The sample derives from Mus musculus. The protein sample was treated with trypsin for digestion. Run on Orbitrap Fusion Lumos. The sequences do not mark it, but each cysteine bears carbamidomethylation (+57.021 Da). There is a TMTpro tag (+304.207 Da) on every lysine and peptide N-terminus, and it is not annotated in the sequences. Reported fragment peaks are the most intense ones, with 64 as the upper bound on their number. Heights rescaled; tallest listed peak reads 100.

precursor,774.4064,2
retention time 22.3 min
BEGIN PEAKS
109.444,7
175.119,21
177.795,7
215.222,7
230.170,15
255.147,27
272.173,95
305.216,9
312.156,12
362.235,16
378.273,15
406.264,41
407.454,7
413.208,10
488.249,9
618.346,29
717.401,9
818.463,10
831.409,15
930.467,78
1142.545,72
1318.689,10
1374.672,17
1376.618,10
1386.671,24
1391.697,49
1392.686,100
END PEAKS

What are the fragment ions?
175.119 y1, 272.173 y2, 488.249 y4, 930.467 y8, 1142.545 y10, 406.264 b1, 618.346 b3, 818.463 b5, 255.147 y2-NH3, 378.273 a1, 312.156 internal PDV, 413.208 internal PDVT, 305.216 intact tag

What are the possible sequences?
  TPDVTQNSEPR, 99%

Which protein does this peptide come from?
Homer protein homolog 1 (Homer1, Q9Z2Y3), residues 153 to 163.

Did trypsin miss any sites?
None present.